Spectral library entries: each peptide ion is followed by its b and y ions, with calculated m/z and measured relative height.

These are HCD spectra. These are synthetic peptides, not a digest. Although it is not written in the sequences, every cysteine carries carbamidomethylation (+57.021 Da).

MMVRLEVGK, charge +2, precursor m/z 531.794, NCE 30
147.113   50.0 "y1"
204.134   80.0 "y2"
263.088   15.0 "b2"
303.203   36.0 "y3"
362.157   1.0 "b3"
380.696   6.0 "b6 2+"
400.753   5.0 "y7 2+"
430.230   2.0 "b7 2+"
432.245   5.0 "y4"
466.273   16.0 "y8 2+"
518.258   10.0 "b4"
545.329   7.0 "y5"
631.342   5.0 "b5"
701.430   11.0 "y6"
760.384   100.0 "b6"
800.499   38.0 "y7"
859.453   64.0 "b7"
916.474   59.0 "b8"
931.539   28.0 "y8"

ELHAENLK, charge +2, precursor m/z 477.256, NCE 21
147.113   8.3 "y1"
243.134   4.2 "b2"
356.193   100.0 "y6 2+"
380.193   12.5 "b3"
412.735   16.7 "y7 2+"
503.282   8.3 "y4"
574.320   20.8 "y5"
711.378   12.5 "y6"

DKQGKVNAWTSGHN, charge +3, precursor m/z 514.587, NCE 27
133.061   32.0 "y1"
244.129   50.0 "b2"
258.114   7.0 "y5 2+"
270.120   16.0 "y2"
327.141   13.0 "y3"
328.690   5.0 "b6 2+"
351.154   12.0 "y6 2+"
372.188   26.0 "b3"
385.711   7.0 "b7 2+"
386.672   2.0 "y7 2+"
414.173   43.0 "y4"
421.230   16.0 "b8 2+"
429.209   4.0 "b4"
443.694   2.0 "y8 2+"
514.270   100.0 "b9 2+"
557.304   13.0 "b5"
564.793   9.0 "b10 2+"
585.786   82.0 "y11 2+"
608.309   2.0 "b11 2+"
636.820   12.0 "b12 2+"
649.815   86.0 "y12 2+"
656.373   11.0 "b6"
701.300   45.0 "y6"
705.350   20.0 "b13 2+"
770.416   4.0 "b7"
772.337   17.0 "y7"
841.453   12.0 "b8"
886.380   10.0 "y8"
985.449   5.0 "y9"
1027.532   2.0 "b9"